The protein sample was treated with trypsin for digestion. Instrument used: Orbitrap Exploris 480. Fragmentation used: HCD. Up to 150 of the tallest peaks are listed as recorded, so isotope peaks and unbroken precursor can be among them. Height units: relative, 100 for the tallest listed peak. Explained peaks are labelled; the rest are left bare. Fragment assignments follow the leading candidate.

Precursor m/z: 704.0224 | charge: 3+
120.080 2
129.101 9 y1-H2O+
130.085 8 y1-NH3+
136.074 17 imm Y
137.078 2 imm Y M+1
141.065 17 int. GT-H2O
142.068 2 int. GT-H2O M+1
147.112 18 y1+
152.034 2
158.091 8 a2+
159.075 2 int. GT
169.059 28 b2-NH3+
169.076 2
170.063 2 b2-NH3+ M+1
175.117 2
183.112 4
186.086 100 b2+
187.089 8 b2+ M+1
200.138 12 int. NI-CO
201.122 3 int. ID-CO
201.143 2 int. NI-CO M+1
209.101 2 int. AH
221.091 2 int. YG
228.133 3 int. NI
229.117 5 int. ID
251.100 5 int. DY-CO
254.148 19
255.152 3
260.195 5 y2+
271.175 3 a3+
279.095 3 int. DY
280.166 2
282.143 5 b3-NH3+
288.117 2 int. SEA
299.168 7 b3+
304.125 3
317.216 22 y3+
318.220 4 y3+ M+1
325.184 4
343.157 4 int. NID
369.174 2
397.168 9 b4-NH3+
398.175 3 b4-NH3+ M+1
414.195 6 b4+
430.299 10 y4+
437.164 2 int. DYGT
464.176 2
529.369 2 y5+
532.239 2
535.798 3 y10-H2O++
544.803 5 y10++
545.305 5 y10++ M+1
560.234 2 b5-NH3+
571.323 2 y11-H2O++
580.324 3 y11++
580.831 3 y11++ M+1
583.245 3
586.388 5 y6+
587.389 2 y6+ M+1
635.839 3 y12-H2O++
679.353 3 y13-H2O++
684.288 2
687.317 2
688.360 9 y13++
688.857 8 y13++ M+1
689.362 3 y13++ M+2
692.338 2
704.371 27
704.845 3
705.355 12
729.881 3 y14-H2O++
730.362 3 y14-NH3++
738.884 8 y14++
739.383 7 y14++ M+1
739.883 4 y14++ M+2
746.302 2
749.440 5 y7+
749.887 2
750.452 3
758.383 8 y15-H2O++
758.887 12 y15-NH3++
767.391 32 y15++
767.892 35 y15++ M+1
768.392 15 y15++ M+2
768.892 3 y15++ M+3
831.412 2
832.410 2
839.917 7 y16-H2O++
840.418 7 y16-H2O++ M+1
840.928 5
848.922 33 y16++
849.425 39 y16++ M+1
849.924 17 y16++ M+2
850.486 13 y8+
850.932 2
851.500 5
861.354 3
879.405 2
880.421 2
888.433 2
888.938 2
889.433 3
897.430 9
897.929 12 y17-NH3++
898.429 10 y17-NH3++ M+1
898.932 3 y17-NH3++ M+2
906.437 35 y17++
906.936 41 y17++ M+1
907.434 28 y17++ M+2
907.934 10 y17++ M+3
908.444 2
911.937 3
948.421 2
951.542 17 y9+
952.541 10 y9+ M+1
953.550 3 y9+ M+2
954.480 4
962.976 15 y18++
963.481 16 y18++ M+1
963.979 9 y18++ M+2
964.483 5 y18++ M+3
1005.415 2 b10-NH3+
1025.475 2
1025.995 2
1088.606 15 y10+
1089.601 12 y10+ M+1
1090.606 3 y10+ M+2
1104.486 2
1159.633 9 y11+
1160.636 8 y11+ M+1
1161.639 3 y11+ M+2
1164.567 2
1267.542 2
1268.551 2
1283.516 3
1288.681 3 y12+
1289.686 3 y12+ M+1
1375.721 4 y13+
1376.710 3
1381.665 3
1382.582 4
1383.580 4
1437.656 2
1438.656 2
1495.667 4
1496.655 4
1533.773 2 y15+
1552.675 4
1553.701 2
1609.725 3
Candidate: ANIDYGTSEAHTTYGVIGIK - secure
Mass error: +3.6 ppm
Share of listed intensity explained: 82%
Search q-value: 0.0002
Neutral mass: 2109.045 Da
Stretches of unproven order: A1-N2